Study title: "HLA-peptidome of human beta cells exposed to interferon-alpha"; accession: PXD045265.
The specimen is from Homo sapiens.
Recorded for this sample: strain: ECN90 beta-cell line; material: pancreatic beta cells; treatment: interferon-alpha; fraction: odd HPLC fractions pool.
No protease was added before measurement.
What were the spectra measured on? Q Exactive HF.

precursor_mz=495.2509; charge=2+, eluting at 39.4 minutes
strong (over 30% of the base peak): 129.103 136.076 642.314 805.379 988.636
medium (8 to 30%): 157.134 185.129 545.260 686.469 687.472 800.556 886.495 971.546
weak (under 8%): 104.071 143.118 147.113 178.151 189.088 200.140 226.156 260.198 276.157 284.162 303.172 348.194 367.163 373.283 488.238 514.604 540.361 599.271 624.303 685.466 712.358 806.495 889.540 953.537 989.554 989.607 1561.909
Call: ALYPGPDEK (prob. 99%)
Elemental formula: C45H68N10O15
Monoisotopic mass: 988.4866 Da
Bonds covered: 6 of 8
Species: Homo sapiens
Measured neutral mass: 988.487 Da
Peak assignments:
y6	642.314
y7	805.379
y1-H2O	129.103
Y immonium	136.076
a2	157.134
b2	185.129
y5	545.260
y6-H2O	624.303
int. PGPD	367.163
y4	488.238
y1	147.113
y2	276.157
b3	348.194